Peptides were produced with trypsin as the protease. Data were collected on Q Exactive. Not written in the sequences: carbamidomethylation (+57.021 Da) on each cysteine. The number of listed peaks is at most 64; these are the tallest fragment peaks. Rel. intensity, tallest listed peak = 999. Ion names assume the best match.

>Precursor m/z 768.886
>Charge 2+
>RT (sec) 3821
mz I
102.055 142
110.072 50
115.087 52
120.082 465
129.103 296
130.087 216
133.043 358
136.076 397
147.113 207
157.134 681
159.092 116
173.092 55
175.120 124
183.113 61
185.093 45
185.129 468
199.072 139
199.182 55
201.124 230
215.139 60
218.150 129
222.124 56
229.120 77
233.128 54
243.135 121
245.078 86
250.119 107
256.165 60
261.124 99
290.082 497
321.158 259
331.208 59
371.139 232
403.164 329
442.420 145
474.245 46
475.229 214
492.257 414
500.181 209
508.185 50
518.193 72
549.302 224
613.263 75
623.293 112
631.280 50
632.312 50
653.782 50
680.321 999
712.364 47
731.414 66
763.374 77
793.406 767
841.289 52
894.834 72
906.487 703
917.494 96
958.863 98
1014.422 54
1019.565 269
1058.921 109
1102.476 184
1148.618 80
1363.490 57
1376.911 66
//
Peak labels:
- 102.06: a1
- 133.04: C(cam) immonium
- 136.08: Y immonium
- 175.12: y1
- 201.12: a2
- 215.14: int EL-CO
- 229.12: b2
- 233.13: int PY-CO
- 243.14: int EL
- 261.12: int PY
- 290.08: int CE
- 371.14: b3-H2O
- 403.16: int CEL
- 474.25: y4-H2O
- 475.23: y4-NH3
- 492.26: y4
- 500.18: b4-H2O
- 518.19: b4
- 613.26: b5-H2O
- 623.29: y5
- 631.28: b5
- 680.32: y6
- 793.41: y7
- 906.49: y8
- 1019.57: y9
- 1148.62: y10
Rank 1: EVCELLIGMPYGR [very high]
PTMs: only the fixed ones; Calculated mass: 1535.7476 Da; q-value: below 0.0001; Neutral mass: 1535.757 Da; Residues whose order the peaks leave open: E1-V2, P10-G12